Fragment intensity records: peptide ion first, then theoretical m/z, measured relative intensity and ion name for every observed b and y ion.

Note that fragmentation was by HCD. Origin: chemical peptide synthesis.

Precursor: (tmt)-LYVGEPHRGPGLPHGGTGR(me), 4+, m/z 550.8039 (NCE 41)
mass=189.135, height=2700 (y1)
mass=246.156, height=500 (y2)
mass=299.656, height=3401 (y6++)
mass=343.254, height=3601 (b1)
mass=347.204, height=300 (y3)
mass=348.183, height=900 (y7++)
mass=404.225, height=1500 (y4)
mass=461.247, height=10000 (y5)
mass=464.924, height=1200 (b11+++)
mass=470.588, height=500 (y14+++)
mass=481.762, height=600 (y10++)
mass=506.318, height=3701 (b2)
mass=510.273, height=200 (y11++)
mass=513.284, height=700 (b7++)
mass=588.323, height=700 (y12++)
mass=591.335, height=800 (b8++)
mass=598.306, height=3701 (y6)
mass=605.386, height=1801 (b3)
mass=619.846, height=900 (b9++)
mass=656.853, height=900 (y13++)
mass=662.407, height=2600 (b4)
mass=695.358, height=1801 (y7)
mass=696.883, height=6299 (b11++)
mass=705.379, height=2500 (y14++)
mass=753.425, height=3501 (b12++)
mass=791.450, height=4199 (b5)
mass=798.411, height=900 (y16++)
mass=847.945, height=700 (y17++)
mass=929.477, height=300 (y18++)
mass=962.517, height=400 (y10)
mass=1006.537, height=700 (b18++)
mass=1019.538, height=300 (y11)
mass=1025.562, height=600 (b7)
mass=1335.737, height=600 (b10)

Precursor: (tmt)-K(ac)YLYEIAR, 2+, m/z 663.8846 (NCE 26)
mass=175.119, height=10000 (y1)
mass=246.156, height=600 (y2)
mass=359.240, height=7300 (y3)
mass=400.276, height=7002 (b1)
mass=420.247, height=900 (b4++)
mass=484.768, height=1400 (b5++)
mass=488.283, height=600 (y4)
mass=541.310, height=900 (b6++)
mass=563.339, height=2300 (b2)
mass=651.346, height=2000 (y5)
mass=676.423, height=4399 (b3)
mass=764.430, height=1400 (y6)
mass=839.486, height=1801 (b4)
mass=927.493, height=4500 (y7)
mass=968.529, height=7402 (b5)
mass=1081.613, height=2500 (b6)
mass=1152.650, height=2900 (b7)

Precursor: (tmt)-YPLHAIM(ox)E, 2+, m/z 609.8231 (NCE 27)
mass=295.096, height=5000 (y2)
mass=370.718, height=3999 (b4++)
mass=393.234, height=1200 (b1)
mass=406.237, height=10000 (b5++)
mass=408.180, height=2200 (y3)
mass=462.779, height=5200 (b6++)
mass=479.217, height=800 (y4)
mass=490.286, height=200 (b2)
mass=536.297, height=6499 (b7++)
mass=603.370, height=1899 (b3)
mass=616.276, height=600 (y5)
mass=740.429, height=2800 (b4)
mass=811.466, height=2700 (b5)
mass=826.413, height=400 (y7)
mass=924.550, height=2500 (b6)

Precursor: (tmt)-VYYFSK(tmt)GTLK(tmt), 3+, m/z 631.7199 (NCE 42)
mass=329.239, height=10000 (b1)
mass=376.276, height=6899 (y1)
mass=489.360, height=1700 (y2)
mass=492.302, height=3701 (b2)
mass=502.847, height=500 (y5++)
mass=546.363, height=1300 (y6++)
mass=590.407, height=800 (y3)
mass=619.897, height=1200 (y7++)
mass=623.865, height=500 (b6++)
mass=647.429, height=3601 (y4)
mass=652.376, height=500 (b7++)
mass=655.365, height=2400 (b3)
mass=701.429, height=1200 (y8++)
mass=702.900, height=600 (b8++)
mass=759.442, height=300 (b9++)
mass=782.961, height=2100 (y9++)
mass=802.434, height=1500 (b4)
mass=889.466, height=700 (b5)
mass=1238.787, height=400 (y7)
mass=1246.724, height=500 (b6)